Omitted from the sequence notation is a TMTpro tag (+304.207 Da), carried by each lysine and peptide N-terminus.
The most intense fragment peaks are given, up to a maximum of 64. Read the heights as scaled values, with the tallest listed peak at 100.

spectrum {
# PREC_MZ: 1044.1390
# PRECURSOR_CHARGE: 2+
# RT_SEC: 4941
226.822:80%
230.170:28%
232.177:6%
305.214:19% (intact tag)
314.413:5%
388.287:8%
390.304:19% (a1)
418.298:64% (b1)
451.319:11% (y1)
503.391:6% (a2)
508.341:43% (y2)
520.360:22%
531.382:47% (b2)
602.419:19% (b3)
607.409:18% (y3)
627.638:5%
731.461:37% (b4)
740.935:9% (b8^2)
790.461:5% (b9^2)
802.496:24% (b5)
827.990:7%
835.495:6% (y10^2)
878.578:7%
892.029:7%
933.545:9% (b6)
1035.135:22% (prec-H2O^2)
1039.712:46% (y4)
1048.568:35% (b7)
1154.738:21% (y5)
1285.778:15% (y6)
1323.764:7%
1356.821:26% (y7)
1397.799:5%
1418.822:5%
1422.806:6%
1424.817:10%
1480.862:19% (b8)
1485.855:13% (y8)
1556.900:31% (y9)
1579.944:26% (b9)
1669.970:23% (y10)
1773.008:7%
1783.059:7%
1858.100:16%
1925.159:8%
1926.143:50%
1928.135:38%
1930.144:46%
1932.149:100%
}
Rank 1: LIAEAMDKVGK, 99%
Modifications: only the fixed ones
Elemental formula: C75[13C]21H166N16[15N]6O25S
Monoisotopic mass: 2086.2642 Da
Precursor mass error: -0.4 ppm
Bonds covered: 10 of 10
Order taken from the database: none

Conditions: For digestion, trypsin was used. For these measurements the instrument was Orbitrap Fusion Lumos.